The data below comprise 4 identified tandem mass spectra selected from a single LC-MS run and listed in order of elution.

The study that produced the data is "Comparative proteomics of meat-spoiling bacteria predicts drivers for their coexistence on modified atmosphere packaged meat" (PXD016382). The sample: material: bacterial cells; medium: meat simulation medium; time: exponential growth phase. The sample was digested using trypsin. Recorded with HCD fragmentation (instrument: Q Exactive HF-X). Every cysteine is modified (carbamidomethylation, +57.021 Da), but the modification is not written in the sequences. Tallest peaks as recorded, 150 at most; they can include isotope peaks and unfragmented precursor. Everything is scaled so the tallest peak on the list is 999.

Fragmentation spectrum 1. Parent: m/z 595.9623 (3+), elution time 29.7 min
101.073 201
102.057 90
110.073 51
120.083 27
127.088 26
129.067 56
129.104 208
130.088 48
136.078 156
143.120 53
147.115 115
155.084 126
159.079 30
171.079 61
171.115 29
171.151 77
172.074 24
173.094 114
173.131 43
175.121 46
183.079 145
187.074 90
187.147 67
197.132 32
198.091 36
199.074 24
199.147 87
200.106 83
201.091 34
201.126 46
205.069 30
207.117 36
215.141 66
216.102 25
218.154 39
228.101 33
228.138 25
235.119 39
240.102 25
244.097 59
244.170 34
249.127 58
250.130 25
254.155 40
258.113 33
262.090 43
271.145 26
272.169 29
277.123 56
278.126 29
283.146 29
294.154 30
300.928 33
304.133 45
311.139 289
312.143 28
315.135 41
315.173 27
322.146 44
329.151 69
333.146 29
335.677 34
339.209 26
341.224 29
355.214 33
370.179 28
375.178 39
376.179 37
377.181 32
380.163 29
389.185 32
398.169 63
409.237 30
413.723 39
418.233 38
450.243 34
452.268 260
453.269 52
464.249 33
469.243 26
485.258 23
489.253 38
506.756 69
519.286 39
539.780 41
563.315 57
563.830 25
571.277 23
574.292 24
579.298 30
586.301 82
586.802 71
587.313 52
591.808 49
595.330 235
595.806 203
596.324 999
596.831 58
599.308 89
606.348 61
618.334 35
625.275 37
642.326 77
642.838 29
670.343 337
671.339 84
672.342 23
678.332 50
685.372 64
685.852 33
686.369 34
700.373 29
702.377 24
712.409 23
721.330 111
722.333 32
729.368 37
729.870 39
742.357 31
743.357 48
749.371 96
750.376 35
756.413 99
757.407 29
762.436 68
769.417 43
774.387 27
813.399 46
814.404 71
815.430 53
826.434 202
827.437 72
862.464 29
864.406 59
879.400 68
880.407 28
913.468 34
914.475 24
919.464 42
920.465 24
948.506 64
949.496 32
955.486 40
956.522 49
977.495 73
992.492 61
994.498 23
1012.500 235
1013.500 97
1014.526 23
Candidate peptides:
- EAQSSTGIGEGVAM[Oxidation]PHAK (99%)
Monoisotopic mass: 1784.8363 Da; Precursor error: +16.1 ppm; Backbone bonds with an ion: 15 of 17
Assignments: 101.073: Imm-Q, 102.057: a1+, 110.073: Imm-H, 129.104: y1-H2O+, 130.088: y1-NH3+, 147.115: y1+, 173.094: a2+, 183.079: b2-H2O+, 201.091: b2+, 201.126: y2-NH3+, 218.154: y2+, 228.138: GIG internal, 244.097: GEG internal, 311.139: b3-H2O+, 312.143: b3-H2O+ 13C, 329.151: b3+, 333.146: SSTG internal, 335.677: y6++, 355.214: y3+, 375.178: GVAM[Oxidation] internal, 398.169: b4-H2O+, 413.723: y8++, 452.268: y4+, 453.269: y4+ 13C, 469.243: y9-H2O++, 506.756: y10++, 591.808: y12++, 599.308: y5+, 606.348: y6-CH4SO+, 642.326: y13++, 670.343: y6+, 685.852: y14++, 729.368: y15++, 729.870: y15++ 13C, 762.436: y8-CH4SO+, 769.417: y7+, 826.434: y8+, 827.437: y8+ 13C, 948.506: y10-CH4SO+, 955.486: y9+, 994.498: y10-H2O+, 1012.500: y10+, 1013.500: y10+ 13C

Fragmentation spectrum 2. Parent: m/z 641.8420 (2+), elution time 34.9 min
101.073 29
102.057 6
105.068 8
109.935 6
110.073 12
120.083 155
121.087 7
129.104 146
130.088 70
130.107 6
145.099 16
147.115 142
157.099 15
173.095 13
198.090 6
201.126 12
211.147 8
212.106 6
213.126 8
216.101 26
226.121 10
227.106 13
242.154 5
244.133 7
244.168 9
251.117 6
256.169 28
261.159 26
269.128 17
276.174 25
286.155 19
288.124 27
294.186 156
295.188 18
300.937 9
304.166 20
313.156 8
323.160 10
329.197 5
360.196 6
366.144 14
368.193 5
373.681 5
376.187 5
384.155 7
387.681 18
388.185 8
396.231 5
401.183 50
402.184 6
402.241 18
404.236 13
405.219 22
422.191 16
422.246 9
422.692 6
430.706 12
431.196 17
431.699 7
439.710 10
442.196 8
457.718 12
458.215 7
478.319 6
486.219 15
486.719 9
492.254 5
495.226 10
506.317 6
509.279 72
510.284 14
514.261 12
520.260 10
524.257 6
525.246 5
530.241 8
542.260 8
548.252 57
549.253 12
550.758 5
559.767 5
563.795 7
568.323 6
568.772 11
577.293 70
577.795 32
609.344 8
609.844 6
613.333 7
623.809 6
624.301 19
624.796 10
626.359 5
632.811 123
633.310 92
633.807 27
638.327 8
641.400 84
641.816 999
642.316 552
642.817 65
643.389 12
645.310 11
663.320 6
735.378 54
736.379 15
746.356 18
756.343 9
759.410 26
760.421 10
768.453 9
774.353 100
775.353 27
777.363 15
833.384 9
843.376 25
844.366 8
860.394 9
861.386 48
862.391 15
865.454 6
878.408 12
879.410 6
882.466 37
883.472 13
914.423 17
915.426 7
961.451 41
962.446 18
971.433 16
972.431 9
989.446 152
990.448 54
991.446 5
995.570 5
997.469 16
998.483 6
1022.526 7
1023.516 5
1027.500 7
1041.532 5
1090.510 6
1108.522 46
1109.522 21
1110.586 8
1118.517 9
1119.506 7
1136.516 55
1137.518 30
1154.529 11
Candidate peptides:
- GVVLHNTWDNK (99%)
Monoisotopic mass: 1281.6466 Da; Precursor error: +17.8 ppm; Backbone bonds with an ion: 9 of 10
Assignments: 110.073: Imm-H, 129.104: a2+, 130.088: y1-NH3+, 130.107: a2+ 13C, 147.115: y1+, 157.099: b2+, 244.133: y2-NH3+, 256.169: b3+, 261.159: y2+, 323.160: y5-H2O++, 376.187: y3+, 402.184: NTW internal, 457.718: y7++, 458.215: y7++ 13C, 478.319: a5+, 506.317: b5+, 514.261: y8++, 563.795: y9++, 613.333: y10++, 645.310: y5-H2O+, 663.320: y5+, 777.363: y6+, 914.423: y7+, 915.426: y7+ 13C, 1022.526: b9+, 1027.500: y8+
Another precursor seems to contribute: ERDFPESQFK, 2+, precursor 641.82. Ions: 286.155: b2+, 294.186: y2+, 401.183: b3+, 422.246: y3+, 509.279: y4+, 548.252: b4+, 638.327: y5+, 735.378: y6+, 774.353: b6+, 861.386: b7+, 989.446: b8+, 1136.516: b9+

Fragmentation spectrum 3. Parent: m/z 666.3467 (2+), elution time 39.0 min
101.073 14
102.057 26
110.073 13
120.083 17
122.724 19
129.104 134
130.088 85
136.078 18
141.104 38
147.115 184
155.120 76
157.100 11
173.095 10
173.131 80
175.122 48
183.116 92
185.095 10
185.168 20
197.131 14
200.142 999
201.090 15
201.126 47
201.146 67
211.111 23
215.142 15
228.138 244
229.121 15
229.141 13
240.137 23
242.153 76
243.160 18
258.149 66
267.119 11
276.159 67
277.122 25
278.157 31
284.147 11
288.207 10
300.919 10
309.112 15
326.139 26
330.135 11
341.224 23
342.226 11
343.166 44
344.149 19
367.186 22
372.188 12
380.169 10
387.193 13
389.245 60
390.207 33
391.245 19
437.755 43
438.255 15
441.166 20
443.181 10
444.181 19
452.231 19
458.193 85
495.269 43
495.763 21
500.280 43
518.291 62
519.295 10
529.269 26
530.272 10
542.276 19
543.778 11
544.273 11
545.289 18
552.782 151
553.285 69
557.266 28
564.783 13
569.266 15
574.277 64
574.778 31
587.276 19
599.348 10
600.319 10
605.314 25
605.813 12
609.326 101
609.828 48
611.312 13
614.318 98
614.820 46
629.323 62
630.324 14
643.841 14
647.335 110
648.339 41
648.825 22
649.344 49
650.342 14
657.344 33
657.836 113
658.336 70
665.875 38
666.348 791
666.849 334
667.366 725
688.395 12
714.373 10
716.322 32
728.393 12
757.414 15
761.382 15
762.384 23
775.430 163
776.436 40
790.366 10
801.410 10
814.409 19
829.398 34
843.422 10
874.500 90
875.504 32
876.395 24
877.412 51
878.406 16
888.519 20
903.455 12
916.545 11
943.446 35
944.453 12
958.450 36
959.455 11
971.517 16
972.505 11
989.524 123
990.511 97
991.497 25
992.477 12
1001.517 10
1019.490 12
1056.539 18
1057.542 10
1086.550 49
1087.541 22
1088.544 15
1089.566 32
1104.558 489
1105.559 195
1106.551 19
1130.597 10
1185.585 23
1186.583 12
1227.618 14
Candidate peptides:
- NIDDVKEELEK (99%)
Monoisotopic mass: 1330.6616 Da; Precursor error: +12.9 ppm; Backbone bonds with an ion: 10 of 10
Assignments: 102.057: Imm-E, 129.104: y1-H2O+, 130.088: y1-NH3+, 147.115: y1+, 200.142: a2+, 201.126: ID-CO internal, 201.146: a2+ 13C, 211.111: b2-NH3+, 228.138: b2+, 229.121: ID internal, 229.141: b2+ 13C, 258.149: y2-H2O+, 276.159: y2+, 326.139: b3-NH3+, 330.135: DDV internal, 343.166: b3+, 344.149: IDD internal, 387.193: KEE internal, 389.245: y3+, 437.755: y7++, 438.255: y7++ 13C, 441.166: b4-NH3+, 458.193: b4+, 495.269: y8++, 500.280: y4-H2O+, 518.291: y4+, 519.295: y4+ 13C, 529.269: a5+, 530.272: a5+ 13C, 543.778: y9-H2O++, 544.273: y9-NH3++, 552.782: y9++, 553.285: y9++ 13C, 557.266: b5+, 600.319: y10-H2O++, 609.326: y10++, 609.828: y10++ 13C, 629.323: y5-H2O+, 630.324: y5-H2O+ 13C, 647.335: y5+, 648.339: y5+ 13C, 657.344: precursor-H2O++, 657.836: precursor-NH3++, 658.336: precursor-NH3++ 13C, 666.348: precursor++, 666.849: precursor++ 13C, 757.414: y6-H2O+, 775.430: y6+, 776.436: y6+ 13C, 814.409: b7+, 874.500: y7+, 875.504: y7+ 13C, 943.446: b8+, 944.453: b8+ 13C, 971.517: y8-H2O+, 972.505: y8-NH3+, 989.524: y8+, 1056.539: b9+, 1057.542: b9+ 13C, 1086.550: y9-H2O+, 1104.558: y9+, 1105.559: y9+ 13C, 1185.585: b10+, 1186.583: b10+ 13C

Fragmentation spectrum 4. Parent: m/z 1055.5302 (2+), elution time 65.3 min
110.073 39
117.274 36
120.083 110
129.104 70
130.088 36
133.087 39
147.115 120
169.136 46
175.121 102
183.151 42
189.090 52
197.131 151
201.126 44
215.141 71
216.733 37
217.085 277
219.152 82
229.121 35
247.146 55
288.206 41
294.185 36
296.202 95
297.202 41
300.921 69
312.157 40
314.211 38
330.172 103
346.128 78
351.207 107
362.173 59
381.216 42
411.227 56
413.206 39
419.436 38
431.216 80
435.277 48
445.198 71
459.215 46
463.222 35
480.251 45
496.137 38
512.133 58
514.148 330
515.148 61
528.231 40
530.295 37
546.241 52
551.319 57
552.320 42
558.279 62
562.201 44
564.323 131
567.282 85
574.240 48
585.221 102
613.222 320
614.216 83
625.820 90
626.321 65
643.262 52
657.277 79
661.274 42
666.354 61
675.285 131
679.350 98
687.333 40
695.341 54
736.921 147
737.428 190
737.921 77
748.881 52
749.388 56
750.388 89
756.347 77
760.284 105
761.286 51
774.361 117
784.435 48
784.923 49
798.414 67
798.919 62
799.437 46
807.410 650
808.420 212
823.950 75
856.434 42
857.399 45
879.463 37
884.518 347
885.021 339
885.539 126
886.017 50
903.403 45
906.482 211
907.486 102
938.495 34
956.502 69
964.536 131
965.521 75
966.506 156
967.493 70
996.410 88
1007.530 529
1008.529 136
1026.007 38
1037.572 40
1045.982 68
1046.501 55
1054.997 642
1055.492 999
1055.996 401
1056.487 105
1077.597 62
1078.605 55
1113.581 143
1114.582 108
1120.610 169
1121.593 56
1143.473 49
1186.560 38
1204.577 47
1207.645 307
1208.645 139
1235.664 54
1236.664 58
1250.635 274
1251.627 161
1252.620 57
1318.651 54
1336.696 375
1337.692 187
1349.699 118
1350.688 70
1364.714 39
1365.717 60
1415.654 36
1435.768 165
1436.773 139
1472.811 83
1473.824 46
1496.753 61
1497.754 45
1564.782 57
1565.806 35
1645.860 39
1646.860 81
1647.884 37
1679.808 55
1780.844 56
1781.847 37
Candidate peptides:
- SEITDEVESLTVGADEFIR (99%)
Monoisotopic mass: 2109.0114 Da; Precursor error: +16.3 ppm; Backbone bonds with an ion: 17 of 18
Assignments: 120.083: Imm-F, 175.121: y1+, 189.090: a2+, 197.131: IT-H2O internal, 201.126: SL internal, 215.141: IT internal, 217.085: b2+, 229.121: EV internal, 288.206: y2+, 296.202: LTV-H2O internal, 297.202: LTV-H2O internal 13C, 312.157: b3-H2O+, 314.211: LTV internal, 330.172: b3+, 346.128: TDE internal, 413.206: b4-H2O+, 431.216: b4+, 435.277: y3+, 445.198: TDEV internal, 459.215: EITD internal, 528.231: b5-H2O+, 546.241: b5+, 564.323: y4+, 657.277: b6-H2O+, 675.285: b6+, 679.350: y5+, 750.388: y6+, 756.347: b7-H2O+, 774.361: b7+, 807.410: y7+, 808.420: y7+ 13C, 903.403: b8+, 906.482: y8+, 907.486: y8+ 13C, 938.495: y17-H2O++, 1007.530: y9+, 1008.529: y9+ 13C, 1046.501: precursor-H2O++, 1120.610: y10+, 1186.560: b11-H2O+, 1204.577: b11+, 1207.645: y11+, 1208.645: y11+ 13C, 1336.696: y12+, 1337.692: y12+ 13C, 1435.768: y13+, 1436.773: y13+ 13C, 1564.782: y14+, 1679.808: y15+